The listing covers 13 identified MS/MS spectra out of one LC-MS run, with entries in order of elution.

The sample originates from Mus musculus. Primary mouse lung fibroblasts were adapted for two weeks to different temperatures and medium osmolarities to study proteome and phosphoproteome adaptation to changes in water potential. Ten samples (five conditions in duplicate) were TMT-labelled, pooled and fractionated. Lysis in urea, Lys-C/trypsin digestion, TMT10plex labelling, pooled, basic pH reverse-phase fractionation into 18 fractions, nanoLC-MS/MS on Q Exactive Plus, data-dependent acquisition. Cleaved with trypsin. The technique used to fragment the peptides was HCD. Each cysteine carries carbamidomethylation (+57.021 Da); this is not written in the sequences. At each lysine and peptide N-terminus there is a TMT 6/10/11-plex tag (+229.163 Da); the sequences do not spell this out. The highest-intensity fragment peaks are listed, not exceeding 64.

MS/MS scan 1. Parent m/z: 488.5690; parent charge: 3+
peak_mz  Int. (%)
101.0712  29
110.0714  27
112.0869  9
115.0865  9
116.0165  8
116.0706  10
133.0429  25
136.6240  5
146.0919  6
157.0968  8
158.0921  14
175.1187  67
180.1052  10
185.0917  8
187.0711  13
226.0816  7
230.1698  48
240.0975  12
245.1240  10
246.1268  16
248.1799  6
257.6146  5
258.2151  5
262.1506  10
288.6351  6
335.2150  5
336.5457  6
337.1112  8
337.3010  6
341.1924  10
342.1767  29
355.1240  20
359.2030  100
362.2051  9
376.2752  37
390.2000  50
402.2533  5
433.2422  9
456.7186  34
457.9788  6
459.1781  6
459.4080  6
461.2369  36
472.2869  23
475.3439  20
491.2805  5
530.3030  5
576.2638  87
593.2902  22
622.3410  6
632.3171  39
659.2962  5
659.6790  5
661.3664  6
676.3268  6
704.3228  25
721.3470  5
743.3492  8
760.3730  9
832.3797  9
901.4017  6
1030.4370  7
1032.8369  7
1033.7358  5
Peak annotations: y1 = 175.12 | y2 = 262.15 | y3 = 359.20 | y3++ = 180.11 | y4 = 472.29 | y5 = 632.32 | y6 = 760.37 | b1 = 390.20 | b2 = 461.24 | b3 = 576.26 | b4 = 704.32 | b5 = 832.38 | y1-NH3 = 158.09 | y2-NH3 = 245.12 | y3-H2O = 341.19 | y3-NH3 = 342.18 | y6-NH3 = 743.35 | a1 = 362.21 | a2 = 433.24 | a4 = 676.33 | int PS-CO = 157.10 | int PS = 185.09 | int AD = 187.07 | imm Q = 101.07 | imm R-NH3 = 112.09 | imm C(cam) = 133.04 | whole tag = 230.17
Rank 1: CADQQCIPSR
Conf.: 0.99
Alternatives: n/a
Calculated monoisotopic mass: 1462.6860 Da
Precursor error: -0.5 ppm
Observed mass: 1462.685 Da

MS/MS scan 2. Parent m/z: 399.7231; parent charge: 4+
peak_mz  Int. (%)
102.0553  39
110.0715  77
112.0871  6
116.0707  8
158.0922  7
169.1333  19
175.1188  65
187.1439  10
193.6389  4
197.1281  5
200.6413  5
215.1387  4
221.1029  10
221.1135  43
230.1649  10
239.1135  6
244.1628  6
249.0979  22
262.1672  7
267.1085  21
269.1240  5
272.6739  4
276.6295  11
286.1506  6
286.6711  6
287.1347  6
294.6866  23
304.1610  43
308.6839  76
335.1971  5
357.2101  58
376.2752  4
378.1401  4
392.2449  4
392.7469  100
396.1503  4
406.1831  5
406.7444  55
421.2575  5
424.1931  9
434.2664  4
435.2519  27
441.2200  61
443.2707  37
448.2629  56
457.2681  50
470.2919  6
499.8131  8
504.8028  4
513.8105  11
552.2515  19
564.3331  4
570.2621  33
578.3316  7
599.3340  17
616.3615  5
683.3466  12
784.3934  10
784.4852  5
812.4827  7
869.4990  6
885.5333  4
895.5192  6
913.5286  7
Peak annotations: y1 = 175.12 | y2 = 304.16 | y3 = 441.22 | y3++ = 221.11 | y4 = 570.26 | y5 = 683.35 | y6 = 784.39 | b1++ = 193.64 | b2++ = 244.16 | b3 = 616.36 | b3++ = 308.68 | b4++ = 357.21 | b5 = 812.48 | b5++ = 406.74 | b6 = 913.53 | b6++ = 457.27 | b7++ = 513.81 | b8++ = 578.33 | y1-NH3 = 158.09 | y2-H2O = 286.15 | y2-NH3 = 287.13 | y3-NH3 = 424.19 | y4-H2O = 552.25 | y4-H2O++ = 276.63 | b2-NH3 = 470.29 | b3-NH3 = 599.33 | b6-H2O = 895.52 | b6-H2O++ = 448.26 | b7-H2O++ = 504.80 | a5 = 784.49 | a6 = 885.53 | int PV-CO = 169.13 | int TL-CO = 187.14 | int PV = 197.13 | int TL = 215.14 | int EH-CO = 239.11 | int EH-H2O = 249.10 | int EH = 267.11 | int EHE-H2O = 378.14 | int EHE = 396.15 | imm E = 102.06 | imm H = 110.07 | imm R-NH3 = 112.09
Rank 1: RTEPVTLEHER
Conf.: 0.99
Alternatives: n/a
Calculated monoisotopic mass: 1594.8630 Da
Precursor error: +0.2 ppm
Observed mass: 1594.863 Da

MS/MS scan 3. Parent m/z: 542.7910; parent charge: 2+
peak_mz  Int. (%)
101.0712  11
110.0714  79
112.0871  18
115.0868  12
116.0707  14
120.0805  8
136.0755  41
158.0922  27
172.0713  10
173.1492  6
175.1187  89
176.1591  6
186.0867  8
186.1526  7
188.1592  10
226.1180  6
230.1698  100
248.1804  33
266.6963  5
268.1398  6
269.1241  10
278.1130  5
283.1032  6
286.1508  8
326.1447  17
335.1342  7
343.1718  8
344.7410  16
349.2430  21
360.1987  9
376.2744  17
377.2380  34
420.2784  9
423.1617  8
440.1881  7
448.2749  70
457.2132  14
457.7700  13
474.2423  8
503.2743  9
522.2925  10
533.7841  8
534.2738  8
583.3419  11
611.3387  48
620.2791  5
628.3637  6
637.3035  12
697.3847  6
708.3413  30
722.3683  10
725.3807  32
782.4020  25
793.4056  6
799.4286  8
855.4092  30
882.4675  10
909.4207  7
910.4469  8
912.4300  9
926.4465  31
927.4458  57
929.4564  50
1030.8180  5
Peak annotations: y1 = 175.12 | y3 = 360.20 | y4 = 474.24 | y5 = 637.30 | y6 = 708.34 | b1 = 377.24 | b2 = 448.27 | b3 = 611.34 | b4 = 725.38 | b5 = 782.40 | y1-NH3 = 158.09 | y2-NH3 = 286.15 | y3-NH3 = 343.17 | y4-NH3 = 457.21 | y5-NH3 = 620.28 | a1 = 349.24 | a2 = 420.28 | a3 = 583.34 | a4 = 697.38 | precursor-H2O++ = 533.78 | precursor-NH3++ = 534.27 | int NG = 172.07 | int GQ = 186.09 | int YN = 278.11 | int YNG = 335.13 | imm Q = 101.07 | imm R-NH3 = 112.09 | imm F = 120.08 | imm Y = 136.08 | whole tag = 230.17
Rank 1: FAYNGQR
Conf.: 0.99
Alternatives: n/a
Calculated monoisotopic mass: 1083.5664 Da
Precursor error: +0.9 ppm
Observed mass: 1083.567 Da

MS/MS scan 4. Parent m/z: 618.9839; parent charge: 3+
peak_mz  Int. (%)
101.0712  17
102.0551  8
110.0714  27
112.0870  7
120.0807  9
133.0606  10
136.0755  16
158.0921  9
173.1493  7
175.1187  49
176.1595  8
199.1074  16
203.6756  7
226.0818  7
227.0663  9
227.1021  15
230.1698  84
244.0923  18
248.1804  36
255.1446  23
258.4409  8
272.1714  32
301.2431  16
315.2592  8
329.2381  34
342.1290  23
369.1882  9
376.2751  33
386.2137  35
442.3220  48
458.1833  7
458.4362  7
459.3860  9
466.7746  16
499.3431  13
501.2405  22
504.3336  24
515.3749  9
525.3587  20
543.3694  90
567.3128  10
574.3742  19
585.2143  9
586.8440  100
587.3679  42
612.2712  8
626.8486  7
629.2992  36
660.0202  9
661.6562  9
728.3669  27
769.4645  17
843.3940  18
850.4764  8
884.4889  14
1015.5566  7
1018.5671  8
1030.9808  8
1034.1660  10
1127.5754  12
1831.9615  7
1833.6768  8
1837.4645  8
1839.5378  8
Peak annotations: y1 = 175.12 | y2 = 272.17 | y3 = 386.21 | y4 = 501.24 | y5 = 629.30 | y6 = 728.37 | y7 = 843.39 | b1 = 329.24 | b2 = 442.32 | b3 = 543.37 | b5 = 769.46 | b6 = 884.49 | b8 = 1127.58 | y1-NH3 = 158.09 | y2-NH3 = 255.14 | y3-NH3 = 369.19 | y5-NH3 = 612.27 | b3-H2O = 525.36 | a1 = 301.24 | a3 = 515.37 | int TP = 199.11 | int PE = 227.10 | int DQ = 244.09 | int PED = 342.13 | int PEDQD = 585.21 | imm Q = 101.07 | imm E = 102.06 | imm R-NH3 = 112.09 | whole tag = 230.17
Rank 1: VLTPEDQDVQDNPR
Conf.: 0.99
Alternatives: n/a
Calculated monoisotopic mass: 1853.9322 Da
Precursor error: -1.3 ppm
Observed mass: 1853.930 Da

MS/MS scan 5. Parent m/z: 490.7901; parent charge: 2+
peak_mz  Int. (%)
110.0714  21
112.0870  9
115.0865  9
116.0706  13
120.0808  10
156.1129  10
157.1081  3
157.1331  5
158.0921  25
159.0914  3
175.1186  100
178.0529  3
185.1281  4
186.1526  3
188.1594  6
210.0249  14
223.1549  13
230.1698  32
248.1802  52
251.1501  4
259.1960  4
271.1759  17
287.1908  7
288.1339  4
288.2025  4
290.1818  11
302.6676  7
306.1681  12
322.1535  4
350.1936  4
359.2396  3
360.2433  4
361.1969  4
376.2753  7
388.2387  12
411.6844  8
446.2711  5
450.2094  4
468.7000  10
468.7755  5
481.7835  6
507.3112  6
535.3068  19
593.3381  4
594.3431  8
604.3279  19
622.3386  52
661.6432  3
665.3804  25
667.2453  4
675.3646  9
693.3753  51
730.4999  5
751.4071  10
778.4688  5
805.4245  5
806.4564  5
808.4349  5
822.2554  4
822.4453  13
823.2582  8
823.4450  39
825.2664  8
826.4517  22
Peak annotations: y1 = 175.12 | y2 = 288.20 | y3 = 359.24 | y4 = 446.27 | y5 = 593.34 | b1 = 287.19 | b2 = 388.24 | b3 = 535.31 | b4 = 622.34 | b5 = 693.38 | b6 = 806.46 | y1-H2O = 157.11 | y1-NH3 = 158.09 | y2-NH3 = 271.18 | b4-H2O = 604.33 | b5-H2O = 675.36 | a1 = 259.20 | a2 = 360.24 | a3 = 507.31 | a4 = 594.34 | a5 = 665.38 | a6 = 778.47 | precursor-H2O++ = 481.78 | int AL-CO = 157.13 | int AL = 185.13 | imm R-NH3 = 112.09 | imm F = 120.08 | whole tag = 230.17
Rank 1: GTFSALR
Conf.: 0.99
Alternatives: n/a
Calculated monoisotopic mass: 979.5654 Da
Precursor error: +0.3 ppm
Observed mass: 979.566 Da

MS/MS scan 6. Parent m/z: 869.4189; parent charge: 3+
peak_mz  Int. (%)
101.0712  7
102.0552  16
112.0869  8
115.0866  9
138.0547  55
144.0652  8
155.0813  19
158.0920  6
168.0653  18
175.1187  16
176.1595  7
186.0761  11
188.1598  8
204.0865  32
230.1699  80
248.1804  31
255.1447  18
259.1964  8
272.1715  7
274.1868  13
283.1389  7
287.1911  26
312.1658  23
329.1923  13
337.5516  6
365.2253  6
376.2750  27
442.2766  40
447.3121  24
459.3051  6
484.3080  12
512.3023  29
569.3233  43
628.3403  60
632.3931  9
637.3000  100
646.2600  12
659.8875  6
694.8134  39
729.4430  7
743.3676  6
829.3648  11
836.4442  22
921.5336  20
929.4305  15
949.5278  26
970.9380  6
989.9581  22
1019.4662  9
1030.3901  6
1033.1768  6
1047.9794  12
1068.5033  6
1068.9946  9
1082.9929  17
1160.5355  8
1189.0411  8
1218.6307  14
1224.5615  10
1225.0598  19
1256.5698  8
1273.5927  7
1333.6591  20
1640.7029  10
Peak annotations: y1 = 175.12 | y2 = 272.17 | y3 = 329.19 | y4 = 442.28 | y6 = 628.34 | y7 = 743.37 | y9 = 929.43 | y12 = 1273.59 | y12++ = 637.30 | y13++ = 694.81 | y16++ = 829.36 | y19++ = 970.94 | y20++ = 1019.47 | y21++ = 1047.98 | y23++ = 1160.54 | b1 = 287.19 | b3 = 512.30 | b4 = 569.32 | b7 = 836.44 | b8 = 949.53 | b11 = 1218.63 | b12 = 1333.66 | b18++ = 989.96 | b20++ = 1082.99 | y1-NH3 = 158.09 | y2-NH3 = 255.14 | y3-NH3 = 312.17 | y10-NH3 = 1068.50 | y12-NH3 = 1256.57 | y16-NH3 = 1640.70 | a1 = 259.20 | a3 = 484.31 | a8 = 921.53 | int GP = 155.08 | int PQG = 283.14 | imm Q = 101.07 | imm E = 102.06 | imm R-NH3 = 112.09 | whole tag = 230.17
Rank 1: GPQGPP(ox)GLPGDDGMRGEDGEIGPR
Conf.: 0.98
Alternatives: n/a
Calculated monoisotopic mass: 2605.2394 Da
Precursor error: -1.7 ppm
Observed mass: 2605.235 Da

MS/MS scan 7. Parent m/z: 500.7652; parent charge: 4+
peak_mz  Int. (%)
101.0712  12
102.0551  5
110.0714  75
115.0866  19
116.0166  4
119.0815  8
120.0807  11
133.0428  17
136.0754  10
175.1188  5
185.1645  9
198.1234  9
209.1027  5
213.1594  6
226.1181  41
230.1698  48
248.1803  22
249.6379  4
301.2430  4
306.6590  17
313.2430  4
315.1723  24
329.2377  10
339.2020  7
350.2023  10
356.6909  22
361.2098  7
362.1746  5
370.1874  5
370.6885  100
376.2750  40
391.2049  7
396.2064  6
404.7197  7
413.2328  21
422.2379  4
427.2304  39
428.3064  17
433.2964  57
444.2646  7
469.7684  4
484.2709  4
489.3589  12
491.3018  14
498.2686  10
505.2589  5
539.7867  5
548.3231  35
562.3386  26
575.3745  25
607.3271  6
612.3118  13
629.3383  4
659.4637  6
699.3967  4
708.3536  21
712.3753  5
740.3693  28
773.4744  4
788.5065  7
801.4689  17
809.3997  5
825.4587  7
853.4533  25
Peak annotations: y1 = 376.28 | y2 = 433.30 | y3 = 548.32 | y4 = 708.35 | y5 = 809.40 | b1 = 361.21 | b2 = 498.27 | b2++ = 249.64 | b3 = 612.31 | b3++ = 306.66 | b4 = 740.37 | b4++ = 370.69 | b5 = 853.45 | b5++ = 427.23 | b7++ = 539.79 | b4-NH3++ = 362.17 | a4 = 712.38 | a5 = 825.46 | int PQ-CO = 198.12 | int PQ = 226.12 | int QIP = 339.20 | imm Q = 101.07 | imm H = 110.07 | imm C(cam) = 133.04 | whole tag = 230.17
Rank 1: MHNQIPQITCDGK
Conf.: 0.99
Alternatives: n/a
Calculated monoisotopic mass: 1999.0385 Da
Precursor error: -3.4 ppm
Observed mass: 1999.032 Da
Apparently also in the isolation window: VVFPEHADK (3+, m/z 500.62): b2 = 428.31 | y2 = 491.30 | y3 = 562.34 | b3 = 575.37 | y4 = 699.40 | b5 = 801.47

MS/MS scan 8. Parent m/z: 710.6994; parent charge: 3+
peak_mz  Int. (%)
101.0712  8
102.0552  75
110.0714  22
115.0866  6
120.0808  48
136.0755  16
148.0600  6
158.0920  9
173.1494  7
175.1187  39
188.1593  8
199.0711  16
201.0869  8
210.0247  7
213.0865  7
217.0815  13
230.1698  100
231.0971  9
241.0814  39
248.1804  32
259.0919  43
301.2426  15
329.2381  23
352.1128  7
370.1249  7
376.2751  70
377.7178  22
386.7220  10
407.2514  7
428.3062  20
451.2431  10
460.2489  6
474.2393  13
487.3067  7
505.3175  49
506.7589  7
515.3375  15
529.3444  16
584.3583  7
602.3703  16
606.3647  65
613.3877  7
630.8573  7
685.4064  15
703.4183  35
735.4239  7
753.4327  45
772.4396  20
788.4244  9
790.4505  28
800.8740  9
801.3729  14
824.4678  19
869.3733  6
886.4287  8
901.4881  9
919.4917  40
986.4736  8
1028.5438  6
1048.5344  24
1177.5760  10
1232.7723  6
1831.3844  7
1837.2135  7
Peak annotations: y1 = 376.28 | y2 = 505.32 | y3 = 606.36 | y4 = 753.43 | y5 = 824.47 | b1 = 329.24 | b2 = 428.31 | b3 = 515.34 | b4 = 602.37 | b5 = 703.42 | b6 = 790.45 | b7 = 919.49 | b8 = 1048.53 | b9 = 1177.58 | y2-H2O = 487.31 | y4-H2O = 735.42 | b4-H2O = 584.36 | b5-H2O = 685.41 | b6-H2O = 772.44 | b7-H2O = 901.49 | a1 = 301.24 | int SE-H2O = 199.07 | int EA = 201.09 | int TE-H2O = 213.09 | int SE = 217.08 | int TE = 231.10 | int EE-H2O = 241.08 | int EE = 259.09 | imm E = 102.06 | imm F = 120.08 | whole tag = 230.17
Rank 1: VVSSTSEEEEAFTEK
Conf.: 0.99
Alternatives: n/a
Calculated monoisotopic mass: 2129.0782 Da
Precursor error: -0.8 ppm
Observed mass: 2129.076 Da

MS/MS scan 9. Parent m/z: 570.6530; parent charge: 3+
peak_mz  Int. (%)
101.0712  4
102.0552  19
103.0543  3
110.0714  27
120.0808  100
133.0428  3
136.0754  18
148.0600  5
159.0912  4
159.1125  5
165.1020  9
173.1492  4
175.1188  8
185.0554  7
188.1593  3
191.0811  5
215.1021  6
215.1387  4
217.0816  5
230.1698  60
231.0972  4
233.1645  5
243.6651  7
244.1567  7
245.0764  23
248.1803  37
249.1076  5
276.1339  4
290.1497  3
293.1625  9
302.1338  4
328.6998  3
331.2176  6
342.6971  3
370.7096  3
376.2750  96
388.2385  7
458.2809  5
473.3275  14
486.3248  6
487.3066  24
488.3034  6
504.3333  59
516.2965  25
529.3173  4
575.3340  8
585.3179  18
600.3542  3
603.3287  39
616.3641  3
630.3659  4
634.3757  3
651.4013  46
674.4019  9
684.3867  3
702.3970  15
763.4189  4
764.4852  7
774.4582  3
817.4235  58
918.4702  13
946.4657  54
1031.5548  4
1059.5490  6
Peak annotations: y1 = 376.28 | y2 = 504.33 | y3 = 651.40 | y4 = 764.49 | b1 = 331.22 | b2 = 388.24 | b3 = 516.30 | b4 = 603.33 | b5 = 702.40 | b6 = 817.42 | b7 = 946.47 | b8 = 1059.55 | y2-H2O = 486.32 | y2-NH3 = 487.31 | y2-NH3++ = 244.16 | y3-NH3 = 634.38 | b4-H2O = 585.32 | b5-H2O = 684.39 | a3 = 488.30 | a4 = 575.33 | a5 = 674.40 | a7 = 918.47 | a8 = 1031.55 | int VD = 215.10 | int DE-CO = 217.08 | int DE = 245.08 | int FQ = 276.13 | int SVD = 302.13 | imm Q = 101.07 | imm E = 102.06 | imm F = 120.08 | whole tag = 230.17
Rank 1: TGQSVDELFQK
Conf.: 0.99
Alternatives: n/a
Calculated monoisotopic mass: 1708.9401 Da
Precursor error: -1.7 ppm
Observed mass: 1708.937 Da

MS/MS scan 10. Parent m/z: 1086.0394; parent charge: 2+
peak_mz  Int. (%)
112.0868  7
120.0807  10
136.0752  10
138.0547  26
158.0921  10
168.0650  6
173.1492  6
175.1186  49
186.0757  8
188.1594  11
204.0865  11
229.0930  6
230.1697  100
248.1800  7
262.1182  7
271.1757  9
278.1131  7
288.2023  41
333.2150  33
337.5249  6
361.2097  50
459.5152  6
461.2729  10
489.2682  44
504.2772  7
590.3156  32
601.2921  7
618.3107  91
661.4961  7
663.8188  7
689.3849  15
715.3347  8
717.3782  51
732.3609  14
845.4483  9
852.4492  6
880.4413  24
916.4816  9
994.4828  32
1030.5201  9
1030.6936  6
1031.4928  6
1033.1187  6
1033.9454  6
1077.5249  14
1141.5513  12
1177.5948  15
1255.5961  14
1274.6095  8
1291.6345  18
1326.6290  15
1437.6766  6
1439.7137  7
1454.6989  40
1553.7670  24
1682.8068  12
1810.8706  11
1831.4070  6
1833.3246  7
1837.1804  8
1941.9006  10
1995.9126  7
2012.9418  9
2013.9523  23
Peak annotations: y1 = 175.12 | y2 = 288.20 | y4 = 504.28 | y6 = 732.36 | y7 = 845.45 | y8 = 916.48 | y9 = 1030.52 | y10 = 1177.59 | y11 = 1291.63 | y12 = 1454.70 | y14 = 1682.81 | y15 = 1810.87 | b1 = 361.21 | b2 = 489.27 | b3 = 618.31 | b4 = 717.38 | b5 = 880.44 | b6 = 994.48 | b7 = 1141.55 | b8 = 1255.60 | b9 = 1326.63 | b10 = 1439.71 | b11 = 1553.77 | y1-NH3 = 158.09 | y2-NH3 = 271.18 | y6-NH3 = 715.33 | y11-NH3 = 1274.61 | y12-NH3 = 1437.68 | a1 = 333.22 | a2 = 461.27 | a3 = 590.32 | a4 = 689.38 | a5 = 852.45 | precursor-NH3++ = 1077.52 | int NN = 229.09 | int NF = 262.12 | int YN = 278.11 | imm R-NH3 = 112.09 | imm F = 120.08 | imm Y = 136.08 | whole tag = 230.17
Rank 1: MQEVYNFNAINNSEIR
Conf.: 0.99
Alternatives: n/a
Calculated monoisotopic mass: 2170.0680 Da
Precursor error: -1.7 ppm
Observed mass: 2170.064 Da

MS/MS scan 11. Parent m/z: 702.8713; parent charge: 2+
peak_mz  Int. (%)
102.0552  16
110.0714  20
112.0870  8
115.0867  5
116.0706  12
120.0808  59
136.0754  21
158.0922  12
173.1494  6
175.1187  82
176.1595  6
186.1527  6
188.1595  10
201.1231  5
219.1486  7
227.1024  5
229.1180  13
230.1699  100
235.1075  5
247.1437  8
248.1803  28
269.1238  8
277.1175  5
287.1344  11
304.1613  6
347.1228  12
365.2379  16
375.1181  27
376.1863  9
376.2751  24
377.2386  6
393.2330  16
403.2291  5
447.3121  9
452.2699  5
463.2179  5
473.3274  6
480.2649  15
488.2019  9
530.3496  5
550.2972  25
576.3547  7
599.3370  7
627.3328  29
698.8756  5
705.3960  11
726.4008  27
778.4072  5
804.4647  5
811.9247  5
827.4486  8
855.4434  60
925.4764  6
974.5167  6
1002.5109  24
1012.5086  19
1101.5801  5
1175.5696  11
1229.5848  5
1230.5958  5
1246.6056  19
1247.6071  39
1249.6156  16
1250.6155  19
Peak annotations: y1 = 175.12 | y2 = 304.16 | y3 = 403.23 | y4 = 550.30 | y6 = 778.41 | y7 = 925.48 | y8 = 1012.51 | b1 = 393.23 | b2 = 480.26 | b3 = 627.33 | b4 = 726.40 | b5 = 855.44 | b6 = 1002.51 | b7 = 1101.58 | y1-NH3 = 158.09 | y2-NH3 = 287.13 | a1 = 365.24 | a2 = 452.27 | a3 = 599.34 | a5 = 827.45 | a6 = 974.52 | int VE-CO = 201.12 | int FV-CO = 219.15 | int VE = 229.12 | int SF = 235.11 | int FV = 247.14 | int EF = 277.12 | int FVE = 376.19 | int SFVE = 463.22 | imm E = 102.06 | imm R-NH3 = 112.09 | imm F = 120.08 | imm Y = 136.08 | whole tag = 230.17
Rank 1: YSFVEFVER
Conf.: 0.99
Alternatives: n/a
Calculated monoisotopic mass: 1403.7288 Da
Precursor error: -0.5 ppm
Observed mass: 1403.728 Da

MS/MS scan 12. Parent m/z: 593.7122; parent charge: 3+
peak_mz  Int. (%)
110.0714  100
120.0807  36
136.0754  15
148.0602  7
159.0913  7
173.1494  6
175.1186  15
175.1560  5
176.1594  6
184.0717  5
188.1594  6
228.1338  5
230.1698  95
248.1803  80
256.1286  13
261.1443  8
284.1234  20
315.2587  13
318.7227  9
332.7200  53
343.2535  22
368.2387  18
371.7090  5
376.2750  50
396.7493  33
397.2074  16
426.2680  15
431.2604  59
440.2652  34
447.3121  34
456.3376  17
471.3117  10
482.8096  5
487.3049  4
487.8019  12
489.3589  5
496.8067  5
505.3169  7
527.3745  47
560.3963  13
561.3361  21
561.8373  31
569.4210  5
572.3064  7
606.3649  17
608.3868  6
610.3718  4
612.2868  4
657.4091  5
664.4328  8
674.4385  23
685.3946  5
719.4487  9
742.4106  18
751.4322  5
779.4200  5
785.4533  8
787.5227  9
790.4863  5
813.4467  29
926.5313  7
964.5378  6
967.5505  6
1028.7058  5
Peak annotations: y1 = 376.28 | y2 = 447.31 | y3 = 560.40 | y4 = 674.44 | y5 = 787.52 | b1 = 343.25 | b2 = 456.34 | b3 = 527.37 | b4 = 664.43 | b4++ = 332.72 | b5++ = 368.24 | b6++ = 396.75 | b7++ = 440.27 | b8++ = 496.81 | b10++ = 610.37 | y4-NH3 = 657.41 | b7-H2O++ = 431.26 | b8-H2O++ = 487.80 | a1 = 315.26 | int LN = 228.13 | imm H = 110.07 | whole tag = 230.17
Rank 1: LIAHAGSLLNLAK
Conf.: 0.99
Alternatives: n/a
Calculated monoisotopic mass: 1778.1184 Da
Precursor error: -2.0 ppm
Observed mass: 1778.115 Da

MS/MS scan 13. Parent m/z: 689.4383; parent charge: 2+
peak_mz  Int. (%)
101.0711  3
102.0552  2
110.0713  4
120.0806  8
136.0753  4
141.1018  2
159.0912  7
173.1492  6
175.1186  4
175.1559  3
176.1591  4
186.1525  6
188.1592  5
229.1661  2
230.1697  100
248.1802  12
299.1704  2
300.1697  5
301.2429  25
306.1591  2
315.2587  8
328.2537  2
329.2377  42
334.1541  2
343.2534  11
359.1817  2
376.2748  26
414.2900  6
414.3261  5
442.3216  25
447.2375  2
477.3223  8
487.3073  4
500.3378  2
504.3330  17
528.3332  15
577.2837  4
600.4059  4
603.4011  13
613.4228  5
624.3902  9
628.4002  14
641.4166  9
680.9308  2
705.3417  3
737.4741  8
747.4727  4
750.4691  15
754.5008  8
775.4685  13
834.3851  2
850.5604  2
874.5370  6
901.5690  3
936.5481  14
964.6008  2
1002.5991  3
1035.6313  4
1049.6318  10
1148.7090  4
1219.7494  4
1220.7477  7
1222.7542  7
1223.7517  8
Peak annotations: y1 = 376.27 | y2 = 504.33 | y3 = 603.40 | y4 = 750.47 | y5 = 936.55 | y6 = 1049.63 | b1 = 329.24 | b2 = 442.32 | b3 = 628.40 | b4 = 775.47 | b5 = 874.54 | b6 = 1002.60 | y2-NH3 = 487.31 | a1 = 301.24 | a2 = 414.33 | a3 = 600.41 | a4 = 747.47 | int IW = 300.17 | int WF-CO = 306.16 | int WF = 334.15 | int IWF = 447.24 | imm Q = 101.07 | imm F = 120.08 | imm W = 159.09 | whole tag = 230.17
Rank 1: VIWFVQK
Conf.: 0.99
Alternatives: n/a
Calculated monoisotopic mass: 1376.8586 Da
Precursor error: +2.5 ppm
Observed mass: 1376.862 Da
Apparently also in the isolation window: LANILFTK (2+, m/z 689.45): b2 = 414.29 | y2 = 477.32 | b3 = 528.33 | y3 = 624.39 | b4 = 641.42 | y4 = 737.47 | b5 = 754.50 | y5 = 850.56 | b6 = 901.57 | y6 = 964.60 | y7 = 1035.63